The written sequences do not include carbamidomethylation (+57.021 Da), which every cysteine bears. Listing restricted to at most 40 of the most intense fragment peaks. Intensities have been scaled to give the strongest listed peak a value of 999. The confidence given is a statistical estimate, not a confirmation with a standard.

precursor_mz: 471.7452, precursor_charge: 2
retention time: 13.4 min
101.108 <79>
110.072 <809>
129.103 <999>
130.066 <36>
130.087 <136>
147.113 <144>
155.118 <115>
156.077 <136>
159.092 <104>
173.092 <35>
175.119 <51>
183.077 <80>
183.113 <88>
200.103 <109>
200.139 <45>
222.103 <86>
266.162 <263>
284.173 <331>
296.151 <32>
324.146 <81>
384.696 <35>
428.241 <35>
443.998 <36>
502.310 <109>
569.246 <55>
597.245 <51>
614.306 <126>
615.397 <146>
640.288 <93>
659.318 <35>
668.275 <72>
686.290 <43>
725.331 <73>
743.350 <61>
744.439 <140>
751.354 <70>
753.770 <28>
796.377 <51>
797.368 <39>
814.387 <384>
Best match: KAEGSWHK 99%
PTMs: none
Chemical formula: C42H63N13O12
Share of listed intensity explained: 70%
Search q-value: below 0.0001
Protein match: DUF2147 domain-containing protein (FUT82_13195, A0A0B7GRJ3)
Residues: 100-107
Observed mass: 941.476 Da
Order not shown by the fragments: G4-W6
Assignments: 147.113 (y1); 284.173 (y2); 614.306 (y5); 743.350 (y6); 814.387 (y7); 200.139 (b2); 659.318 (b6); 796.377 (b7); 129.103 (y1-H2O); 130.087 (y1-NH3); 266.162 (y2-H2O); 797.368 (y7-NH3); 183.113 (b2-NH3); 101.108 (a1); 296.151 (internal WH-CO); 324.146 (internal WH); 110.072 (imm. H); 159.092 (imm. W)

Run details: Cell pellets lysed in SDS/DTT with heating and sonication, FASP digestion with trypsin, desalted; nanoLC on a 50 cm C18 column with a 90 min gradient; Q Exactive data-dependent top-10 HCD. Conditions of this sample: material: cell pellet. The digest was prepared with trypsin. Instrument for these spectra: Q Exactive.